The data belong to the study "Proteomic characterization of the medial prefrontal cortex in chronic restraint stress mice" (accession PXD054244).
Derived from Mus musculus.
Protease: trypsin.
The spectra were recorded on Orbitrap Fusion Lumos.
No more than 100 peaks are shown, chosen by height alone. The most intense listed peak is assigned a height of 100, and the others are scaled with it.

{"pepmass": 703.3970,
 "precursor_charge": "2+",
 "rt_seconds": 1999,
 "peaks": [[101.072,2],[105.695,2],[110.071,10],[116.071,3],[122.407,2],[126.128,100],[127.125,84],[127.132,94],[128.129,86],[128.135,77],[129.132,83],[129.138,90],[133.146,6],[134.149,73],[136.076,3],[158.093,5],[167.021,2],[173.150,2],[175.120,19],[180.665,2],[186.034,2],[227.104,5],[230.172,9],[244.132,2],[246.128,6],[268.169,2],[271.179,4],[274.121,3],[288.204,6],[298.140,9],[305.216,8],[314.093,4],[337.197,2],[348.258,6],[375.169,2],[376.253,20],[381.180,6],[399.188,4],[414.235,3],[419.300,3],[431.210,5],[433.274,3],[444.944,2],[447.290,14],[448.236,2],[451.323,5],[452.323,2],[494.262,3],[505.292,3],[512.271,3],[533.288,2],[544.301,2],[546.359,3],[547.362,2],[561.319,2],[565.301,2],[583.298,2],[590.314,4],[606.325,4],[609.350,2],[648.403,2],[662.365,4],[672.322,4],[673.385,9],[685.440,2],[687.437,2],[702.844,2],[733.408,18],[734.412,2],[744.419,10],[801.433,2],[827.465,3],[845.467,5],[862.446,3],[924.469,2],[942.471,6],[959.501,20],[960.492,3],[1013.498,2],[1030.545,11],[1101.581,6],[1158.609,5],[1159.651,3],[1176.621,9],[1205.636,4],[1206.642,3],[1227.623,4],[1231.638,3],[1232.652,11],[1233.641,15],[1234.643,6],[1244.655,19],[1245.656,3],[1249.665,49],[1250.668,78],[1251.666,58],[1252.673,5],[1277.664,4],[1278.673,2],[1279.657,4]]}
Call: (+304.21)-AAPEATLC(+57.02)LR (0.99)
Modifications: a TMTpro tag on the N-terminus and carbamidomethylation on C8; Formula: C54[13C]7H105N15[15N]2O18S; Error: +5.3 ppm; Matched intensity: 68%; Bond coverage: 9 of 9; Protein's organism: Mus musculus; Measured neutral mass: 1404.779 Da
What each peak is:
126.128,tag reporter
127.125,tag reporter
127.132,tag reporter
128.129,tag reporter
128.135,tag reporter
129.132,tag reporter
129.138,tag reporter
133.146,tag reporter
134.149,tag reporter
158.093,y1-NH3
175.120,y1
271.179,y2-NH3
288.204,y2
298.140,internal APE
305.216,whole tag
348.258,a1
375.169,internal TLC(+57.02)
376.253,b1
399.188,internal PEAT
419.300,a2
431.210,y3-NH3
447.290,b2
448.236,y3
512.271,internal PEATL
561.319,y4
662.365,y5
673.385,b4
733.408,y6
734.412,y6 isotope
744.419,b5
827.465,b6-H2O
845.467,b6
862.446,y7
942.471,y8-NH3
959.501,y8
1030.545,y9